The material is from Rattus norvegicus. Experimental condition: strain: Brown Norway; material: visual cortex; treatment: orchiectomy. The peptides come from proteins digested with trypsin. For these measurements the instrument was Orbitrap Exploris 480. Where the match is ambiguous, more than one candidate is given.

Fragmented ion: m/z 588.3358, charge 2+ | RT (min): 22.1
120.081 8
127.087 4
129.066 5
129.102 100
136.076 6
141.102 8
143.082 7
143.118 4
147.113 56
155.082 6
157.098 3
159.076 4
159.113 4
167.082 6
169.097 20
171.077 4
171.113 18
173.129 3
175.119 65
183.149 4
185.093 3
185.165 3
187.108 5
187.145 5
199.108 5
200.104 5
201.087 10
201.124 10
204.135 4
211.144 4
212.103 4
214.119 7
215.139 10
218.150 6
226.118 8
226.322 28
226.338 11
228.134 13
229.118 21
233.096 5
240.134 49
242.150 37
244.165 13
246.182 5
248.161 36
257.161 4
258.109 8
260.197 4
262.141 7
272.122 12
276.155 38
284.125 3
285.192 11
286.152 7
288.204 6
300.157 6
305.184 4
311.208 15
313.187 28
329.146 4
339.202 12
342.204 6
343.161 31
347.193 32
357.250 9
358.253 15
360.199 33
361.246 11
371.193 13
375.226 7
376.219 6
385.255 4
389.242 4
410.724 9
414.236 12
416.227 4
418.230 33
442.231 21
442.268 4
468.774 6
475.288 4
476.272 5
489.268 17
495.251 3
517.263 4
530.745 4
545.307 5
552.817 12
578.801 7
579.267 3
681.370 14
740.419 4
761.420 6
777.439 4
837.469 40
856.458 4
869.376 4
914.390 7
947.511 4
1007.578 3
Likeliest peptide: APAVPPARPGSR [very strong, 99%]
Chemical formula: C51H86N18O14; Error: -0.0 ppm; Explained intensity: 20%; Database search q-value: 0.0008; From protein: Dynamin-1 (Dnm1, P21575); Taxon: Rattus norvegicus; Measured neutral mass: 1174.657 Da; Residues whose order the peaks leave open: P6-R8, P9-S11
Fragment matches: 175.12 = y1, 416.23 = y4, 740.42 = y7, 837.47 = y8, 468.77 = y9++, 1007.58 = y10, 552.82 = y11++, 169.10 = b2, 240.13 = b3, 339.20 = b4, 410.72 = y8-NH3++, 141.10 = a2, 311.21 = a4